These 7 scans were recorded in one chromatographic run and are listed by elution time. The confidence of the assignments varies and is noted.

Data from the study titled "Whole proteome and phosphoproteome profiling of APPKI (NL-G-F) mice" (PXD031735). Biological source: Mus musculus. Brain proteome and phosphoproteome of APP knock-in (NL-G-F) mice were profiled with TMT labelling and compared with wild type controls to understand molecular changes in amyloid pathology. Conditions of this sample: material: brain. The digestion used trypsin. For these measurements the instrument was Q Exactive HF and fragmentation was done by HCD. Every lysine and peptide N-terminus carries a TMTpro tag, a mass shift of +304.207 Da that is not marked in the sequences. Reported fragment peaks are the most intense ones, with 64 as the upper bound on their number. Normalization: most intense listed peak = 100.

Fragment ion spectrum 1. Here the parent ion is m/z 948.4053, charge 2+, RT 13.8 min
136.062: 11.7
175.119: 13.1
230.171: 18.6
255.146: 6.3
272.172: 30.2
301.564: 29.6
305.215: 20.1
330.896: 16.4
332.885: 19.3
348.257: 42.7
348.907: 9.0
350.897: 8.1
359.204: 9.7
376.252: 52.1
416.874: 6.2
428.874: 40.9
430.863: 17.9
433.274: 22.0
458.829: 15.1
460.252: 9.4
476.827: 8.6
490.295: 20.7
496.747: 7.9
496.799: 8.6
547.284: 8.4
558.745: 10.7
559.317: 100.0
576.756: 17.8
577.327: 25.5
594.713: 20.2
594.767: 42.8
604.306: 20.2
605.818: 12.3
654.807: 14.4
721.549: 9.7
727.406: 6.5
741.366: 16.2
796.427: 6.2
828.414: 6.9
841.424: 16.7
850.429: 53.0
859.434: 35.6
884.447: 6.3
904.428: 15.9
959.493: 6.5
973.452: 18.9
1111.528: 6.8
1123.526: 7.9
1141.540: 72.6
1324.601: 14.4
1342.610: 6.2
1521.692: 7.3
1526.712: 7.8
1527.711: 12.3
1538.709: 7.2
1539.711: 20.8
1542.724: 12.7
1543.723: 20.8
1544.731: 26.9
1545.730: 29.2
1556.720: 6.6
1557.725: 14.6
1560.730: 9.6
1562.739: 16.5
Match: AGGS(ph)PAS(ph)YHGSTSPR (confidence 0.99)
Stretches of unproven order: S4-S7
Assigned peaks: 175.119 -> y1+ +R, 272.172 -> y2+ +P, 359.204 -> y3+ +S, 460.252 -> y4+ +T, 547.284 -> y5+ +S, 604.306 -> y6+ +G, 741.366 -> y7+ +H, 904.428 -> y8+ +Y, 376.252 -> b1+ +A, 433.274 -> b2+ +G, 490.295 -> b3+ +G, 255.146 -> y2-NH3+, 973.452 -> y9-H3PO4+, 1141.540 -> y11-H3PO4+, 559.317 -> b4-H3PO4+, 727.406 -> b6-H3PO4+, 348.257 -> a1+, 305.215 -> intact tag

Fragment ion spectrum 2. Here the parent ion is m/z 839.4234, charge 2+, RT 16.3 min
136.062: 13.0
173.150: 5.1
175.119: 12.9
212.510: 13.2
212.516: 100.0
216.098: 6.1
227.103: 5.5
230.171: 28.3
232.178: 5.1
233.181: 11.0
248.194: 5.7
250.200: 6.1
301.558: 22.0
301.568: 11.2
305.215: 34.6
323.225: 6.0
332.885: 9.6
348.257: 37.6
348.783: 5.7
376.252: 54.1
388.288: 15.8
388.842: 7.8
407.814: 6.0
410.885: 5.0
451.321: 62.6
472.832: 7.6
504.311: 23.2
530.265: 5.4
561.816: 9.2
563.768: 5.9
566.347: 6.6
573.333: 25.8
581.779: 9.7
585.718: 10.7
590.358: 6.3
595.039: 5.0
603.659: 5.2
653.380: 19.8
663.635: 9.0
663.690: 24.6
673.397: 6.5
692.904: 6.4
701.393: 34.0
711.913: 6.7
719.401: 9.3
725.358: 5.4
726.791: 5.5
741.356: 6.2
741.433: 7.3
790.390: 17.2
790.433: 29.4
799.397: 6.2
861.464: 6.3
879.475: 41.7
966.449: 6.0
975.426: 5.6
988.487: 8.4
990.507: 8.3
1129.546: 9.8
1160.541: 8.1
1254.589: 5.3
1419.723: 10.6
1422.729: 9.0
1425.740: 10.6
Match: AQS(ph)QPESDK (confidence 0.99)
Stretches of unproven order: S3-Q4, P5-E6
Assigned peaks: 451.321 -> y1+ +K, 566.347 -> y2+ +D, 653.380 -> y3+ +S, 879.475 -> y5+ +PE, 376.252 -> b1+ +A, 504.311 -> b2+ +Q, 861.464 -> y5-H2O+, 990.507 -> y6-NH3+, 573.333 -> b3-H3PO4+, 701.393 -> b4-H3PO4+, 1129.546 -> b8-H3PO4+, 348.257 -> a1+, 790.433 -> parent-H3PO4++, 305.215 -> intact tag

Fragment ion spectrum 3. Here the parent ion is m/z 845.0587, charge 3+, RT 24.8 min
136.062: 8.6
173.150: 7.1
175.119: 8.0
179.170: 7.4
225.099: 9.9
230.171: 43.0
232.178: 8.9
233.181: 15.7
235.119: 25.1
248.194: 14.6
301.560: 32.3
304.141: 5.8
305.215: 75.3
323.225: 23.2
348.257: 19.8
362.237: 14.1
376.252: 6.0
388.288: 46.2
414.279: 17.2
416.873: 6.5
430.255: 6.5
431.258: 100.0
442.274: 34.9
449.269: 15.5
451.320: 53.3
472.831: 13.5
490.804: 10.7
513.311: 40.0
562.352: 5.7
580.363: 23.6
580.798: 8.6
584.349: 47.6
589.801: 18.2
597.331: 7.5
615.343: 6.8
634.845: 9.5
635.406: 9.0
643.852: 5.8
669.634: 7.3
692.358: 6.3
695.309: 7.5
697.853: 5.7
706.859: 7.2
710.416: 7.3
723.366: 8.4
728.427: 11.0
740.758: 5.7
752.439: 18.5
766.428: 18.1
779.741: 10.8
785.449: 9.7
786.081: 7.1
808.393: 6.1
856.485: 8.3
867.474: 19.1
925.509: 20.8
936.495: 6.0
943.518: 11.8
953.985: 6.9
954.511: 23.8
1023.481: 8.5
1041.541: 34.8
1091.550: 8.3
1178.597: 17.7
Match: GS(ph)PSLGAS(ph)PHHSSTGEEK (confidence 0.98)
Stretches of unproven order: S2-S8, P9-H10, G15-E16
Assigned peaks: 451.320 -> y1+ +K, 580.363 -> y2+ +E, 766.428 -> y4+ +GE, 867.474 -> y5+ +T, 954.511 -> y6+ +S, 1041.541 -> y7+ +S, 1178.597 -> y8+ +H, 589.801 -> y8++, 706.859 -> y10++ +PH, 362.237 -> b1+ +G, 562.352 -> y2-H2O+, 936.495 -> y6-H2O+, 580.798 -> y8-H2O++, 697.853 -> y10-H2O++, 953.985 -> y16-H3PO4++, 431.258 -> b2-H3PO4+, 615.343 -> b4-H3PO4+, 695.309 -> b4-H2O+, 728.427 -> b5-H3PO4+, 808.393 -> b5-H2O+, 785.449 -> b6-H3PO4+, 856.485 -> b7-H3PO4+, 1023.481 -> b8-H3PO4+, 305.215 -> intact tag

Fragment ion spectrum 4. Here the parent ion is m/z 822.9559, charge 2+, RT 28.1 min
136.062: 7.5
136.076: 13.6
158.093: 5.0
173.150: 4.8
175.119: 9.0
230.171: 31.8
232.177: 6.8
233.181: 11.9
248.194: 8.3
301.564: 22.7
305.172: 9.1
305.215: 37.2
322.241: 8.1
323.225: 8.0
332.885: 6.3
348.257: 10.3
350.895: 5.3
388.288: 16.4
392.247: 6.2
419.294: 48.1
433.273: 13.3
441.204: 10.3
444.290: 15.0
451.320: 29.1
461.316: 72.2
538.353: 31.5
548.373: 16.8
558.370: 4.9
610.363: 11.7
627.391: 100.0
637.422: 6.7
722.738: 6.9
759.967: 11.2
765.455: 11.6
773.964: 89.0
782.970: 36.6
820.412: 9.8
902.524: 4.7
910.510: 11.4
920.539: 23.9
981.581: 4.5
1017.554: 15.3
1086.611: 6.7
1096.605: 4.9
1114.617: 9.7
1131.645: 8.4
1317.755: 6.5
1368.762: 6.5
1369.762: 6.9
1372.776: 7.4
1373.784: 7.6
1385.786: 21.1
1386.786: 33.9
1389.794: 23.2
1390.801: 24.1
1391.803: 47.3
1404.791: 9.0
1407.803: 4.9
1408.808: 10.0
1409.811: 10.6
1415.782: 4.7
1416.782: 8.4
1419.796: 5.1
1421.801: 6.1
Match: RPS(ph)PGEVSK (confidence 0.99)
Stretches of unproven order: P4-E6
Assigned peaks: 451.320 -> y1+ +K, 538.353 -> y2+ +S, 637.422 -> y3+ +V, 920.539 -> y6+ +PGE, 461.316 -> b1+ +R, 558.370 -> b2+ +P, 902.524 -> y6-H2O+, 1086.611 -> y8-H3PO4+, 627.391 -> b3-H3PO4+, 910.510 -> b6-H3PO4+, 1096.605 -> b8-H3PO4+, 773.964 -> parent-H3PO4++, 305.215 -> intact tag

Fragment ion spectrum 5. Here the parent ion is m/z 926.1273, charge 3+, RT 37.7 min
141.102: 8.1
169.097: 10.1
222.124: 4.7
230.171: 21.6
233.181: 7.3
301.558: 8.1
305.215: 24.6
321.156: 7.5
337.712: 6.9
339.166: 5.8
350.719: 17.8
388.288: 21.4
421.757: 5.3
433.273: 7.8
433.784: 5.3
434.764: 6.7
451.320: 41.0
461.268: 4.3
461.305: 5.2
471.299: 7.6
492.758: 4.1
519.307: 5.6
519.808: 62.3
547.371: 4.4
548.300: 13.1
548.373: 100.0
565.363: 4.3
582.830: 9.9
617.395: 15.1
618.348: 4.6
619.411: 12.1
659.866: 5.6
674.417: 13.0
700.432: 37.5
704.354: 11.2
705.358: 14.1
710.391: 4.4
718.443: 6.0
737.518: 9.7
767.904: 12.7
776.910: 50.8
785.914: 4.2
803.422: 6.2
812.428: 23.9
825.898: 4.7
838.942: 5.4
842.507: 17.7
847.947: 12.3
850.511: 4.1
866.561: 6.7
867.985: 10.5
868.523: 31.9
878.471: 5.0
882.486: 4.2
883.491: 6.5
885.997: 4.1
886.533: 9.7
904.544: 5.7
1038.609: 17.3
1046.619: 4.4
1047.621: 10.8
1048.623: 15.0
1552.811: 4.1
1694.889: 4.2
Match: KEGDGS(ph)ATTDAAPATS(ph)PK (confidence 0.95)
Stretches of unproven order: G3-D4, G5-D10, P13-S16
Assigned peaks: 451.320 -> y1+ +K, 548.373 -> y2+ +P, 492.758 -> y6++, 737.518 -> b1+ +K, 866.561 -> b2+ +E, 433.784 -> b2++, 1038.609 -> b4+ +GD, 519.808 -> b4++, 825.898 -> b10++, 617.395 -> y3-H3PO4+, 718.443 -> y4-H3PO4+, 886.533 -> y6-H3PO4+, 582.830 -> b6-H3PO4++, 618.348 -> b7-H3PO4++, 1552.811 -> b10-H3PO4+, 776.910 -> b10-H3PO4++, 812.428 -> b11-H3PO4++, 1694.889 -> b12-H3PO4+, 847.947 -> b12-H3PO4++, 141.102 -> int AP-CO, 169.097 -> int AP, 305.215 -> intact tag

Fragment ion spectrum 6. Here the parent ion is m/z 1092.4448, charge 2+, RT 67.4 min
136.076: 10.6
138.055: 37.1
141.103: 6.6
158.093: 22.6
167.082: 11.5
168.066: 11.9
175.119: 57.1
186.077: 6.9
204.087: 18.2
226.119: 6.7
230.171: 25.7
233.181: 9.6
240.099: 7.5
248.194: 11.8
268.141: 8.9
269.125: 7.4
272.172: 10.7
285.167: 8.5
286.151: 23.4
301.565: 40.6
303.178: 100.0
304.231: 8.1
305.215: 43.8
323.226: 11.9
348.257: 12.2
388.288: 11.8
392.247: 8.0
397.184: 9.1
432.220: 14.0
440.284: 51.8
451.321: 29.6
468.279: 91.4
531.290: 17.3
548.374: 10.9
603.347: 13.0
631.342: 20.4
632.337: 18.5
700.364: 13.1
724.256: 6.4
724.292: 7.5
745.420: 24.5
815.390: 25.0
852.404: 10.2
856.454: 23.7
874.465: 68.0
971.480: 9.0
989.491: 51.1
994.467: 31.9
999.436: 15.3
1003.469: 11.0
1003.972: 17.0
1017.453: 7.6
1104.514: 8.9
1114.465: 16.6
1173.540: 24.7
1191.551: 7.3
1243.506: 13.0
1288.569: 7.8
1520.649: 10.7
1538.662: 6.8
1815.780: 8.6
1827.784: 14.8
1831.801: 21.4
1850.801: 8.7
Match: YYS(ph)DS(ph)DDELTVEQR (confidence 0.99)
Stretches of unproven order: S3-S5
Assigned peaks: 175.119 -> y1+ +R, 303.178 -> y2+ +Q, 432.220 -> y3+ +E, 531.290 -> y4+ +V, 632.337 -> y5+ +T, 745.420 -> y6+ +L, 874.465 -> y7+ +E, 989.491 -> y8+ +D, 1104.514 -> y9+ +D, 468.279 -> b1+ +Y, 631.342 -> b2+ +Y, 158.093 -> y1-NH3+, 285.167 -> y2-H2O+, 286.151 -> y2-NH3+, 856.454 -> y7-H2O+, 971.480 -> y8-H2O+, 1173.540 -> y10-H3PO4+, 1288.569 -> y11-H3PO4+, 700.364 -> b3-H3PO4+, 815.390 -> b4-H3PO4+, 440.284 -> a1+, 603.347 -> a2+, 136.076 -> imm. Y, 305.215 -> intact tag

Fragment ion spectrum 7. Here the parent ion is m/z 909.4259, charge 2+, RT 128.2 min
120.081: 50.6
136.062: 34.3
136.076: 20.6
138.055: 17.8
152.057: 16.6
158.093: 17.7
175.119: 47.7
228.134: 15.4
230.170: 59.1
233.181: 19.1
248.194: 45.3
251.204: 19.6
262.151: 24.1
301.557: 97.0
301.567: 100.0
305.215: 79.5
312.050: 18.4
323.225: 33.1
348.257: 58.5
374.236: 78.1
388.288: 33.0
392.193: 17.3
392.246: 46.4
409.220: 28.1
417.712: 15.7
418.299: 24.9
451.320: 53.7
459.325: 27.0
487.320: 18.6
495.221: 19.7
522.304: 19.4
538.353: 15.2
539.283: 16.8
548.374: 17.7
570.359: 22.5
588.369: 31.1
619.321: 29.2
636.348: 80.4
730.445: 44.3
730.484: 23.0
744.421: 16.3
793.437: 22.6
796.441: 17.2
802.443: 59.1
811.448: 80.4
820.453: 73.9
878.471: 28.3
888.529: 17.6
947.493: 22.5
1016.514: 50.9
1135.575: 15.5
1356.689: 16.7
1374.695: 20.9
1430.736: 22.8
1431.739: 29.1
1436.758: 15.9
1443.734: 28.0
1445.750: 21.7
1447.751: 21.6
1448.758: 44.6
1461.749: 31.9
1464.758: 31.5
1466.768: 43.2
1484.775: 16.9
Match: S(ph)LTSS(ph)LENIFSR (confidence 0.60); or SLT(ph)SS(ph)LENIFSR (confidence 0.20); or SLTS(ph)S(ph)LENIFSR (confidence 0.10); or S(ph)LTS(ph)SLENIFSR (confidence 0.05)
Assigned peaks (top candidate): 175.119 -> y1+ +R, 262.151 -> y2+ +S, 409.220 -> y3+ +F, 522.304 -> y4+ +I, 636.348 -> y5+ +N, 878.471 -> y7+ +LE, 158.093 -> y1-NH3+, 392.193 -> y3-NH3+, 619.321 -> y5-NH3+, 947.493 -> y8-H3PO4+, 1135.575 -> y10-H3PO4+, 487.320 -> b2-H3PO4+, 588.369 -> b3-H3PO4+, 120.081 -> imm. F, 305.215 -> intact tag